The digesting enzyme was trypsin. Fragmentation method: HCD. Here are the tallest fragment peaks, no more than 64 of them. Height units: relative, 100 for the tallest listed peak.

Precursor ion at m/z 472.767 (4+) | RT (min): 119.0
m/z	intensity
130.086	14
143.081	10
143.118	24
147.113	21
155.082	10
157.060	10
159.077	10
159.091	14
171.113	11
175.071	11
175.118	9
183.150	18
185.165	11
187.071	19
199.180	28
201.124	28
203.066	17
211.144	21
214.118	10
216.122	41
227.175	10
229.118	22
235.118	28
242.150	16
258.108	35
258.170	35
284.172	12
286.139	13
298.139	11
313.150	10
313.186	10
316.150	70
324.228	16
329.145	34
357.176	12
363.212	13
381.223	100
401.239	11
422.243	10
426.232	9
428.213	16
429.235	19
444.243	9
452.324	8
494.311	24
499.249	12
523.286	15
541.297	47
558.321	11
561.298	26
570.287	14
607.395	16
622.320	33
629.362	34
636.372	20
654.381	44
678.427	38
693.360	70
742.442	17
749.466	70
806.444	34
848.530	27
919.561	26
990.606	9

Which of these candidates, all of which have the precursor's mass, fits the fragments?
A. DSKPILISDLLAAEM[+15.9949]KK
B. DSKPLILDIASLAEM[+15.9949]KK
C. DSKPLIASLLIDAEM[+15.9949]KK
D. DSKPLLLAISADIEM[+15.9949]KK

A
The matched b and y ions number 10 for A, 8 for B, 8 for C and 7 for D.

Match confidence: 0.99
Peaks accounted for:
y1-NH3	130.086
y1	147.113
a2	175.071
b2	203.066
internal ISD-H2O	298.139
b3-H2O	313.150
internal SKP	313.186
internal ISD	316.150
internal PIL	324.228
y3	422.243
b4	428.213
internal LISD	429.235
internal KPIL	452.324
b5-H2O	523.286
b5	541.297
y5-CH4SO	558.321
y10(2+)	561.298
y5	622.320
y6-CH4SO	629.362
b6-H2O	636.372
b6	654.381
y6	693.360
y7-CH4SO	742.442
y7	806.444